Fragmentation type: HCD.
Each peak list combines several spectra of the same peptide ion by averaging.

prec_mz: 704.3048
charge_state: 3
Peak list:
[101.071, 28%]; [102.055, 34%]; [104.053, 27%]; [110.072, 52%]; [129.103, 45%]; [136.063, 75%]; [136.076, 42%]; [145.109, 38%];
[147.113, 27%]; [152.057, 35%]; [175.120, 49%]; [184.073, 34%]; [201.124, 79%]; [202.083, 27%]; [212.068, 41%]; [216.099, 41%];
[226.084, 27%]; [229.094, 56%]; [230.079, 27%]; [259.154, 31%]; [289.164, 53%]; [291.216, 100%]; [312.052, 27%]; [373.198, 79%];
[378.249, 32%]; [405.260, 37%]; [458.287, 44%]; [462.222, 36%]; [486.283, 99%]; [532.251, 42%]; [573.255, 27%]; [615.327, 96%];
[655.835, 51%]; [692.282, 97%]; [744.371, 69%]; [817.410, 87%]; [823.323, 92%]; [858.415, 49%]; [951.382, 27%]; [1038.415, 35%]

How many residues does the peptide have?
It contains 16 residues.

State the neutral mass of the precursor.
2109.893 Da [(m/z − 1.00728) × 3].

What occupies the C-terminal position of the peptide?
That is arginine (R).

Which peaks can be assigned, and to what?
101.071 = Q immonium | 102.055 = E immonium | 104.053 = M immonium | 145.109 = intact tag | 175.120 = y(1) | 184.073 = internal-NS-18 | 202.083 = internal-NS | 216.099 = internal-NT | 259.154 = b(1) | 289.164 = y(2) | 373.198 = b(2) | 458.287 = a(3) | 486.283 = b(3) | 532.251 = y(4) | 615.327 = b(4) | 692.282 = y(5) | 744.371 = b(5) | 823.323 = y(6) | 858.415 = b(6) | 951.382 = y(7) | 1038.415 = y(8)

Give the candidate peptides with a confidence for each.
(itraq4)-NNIEENTNSQMC(cam)NENR (prob. 99%)

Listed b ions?
b1, b2, b3, b4, b5 and b6.

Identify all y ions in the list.
y1, y2, y4, y5, y6, y7 and y8.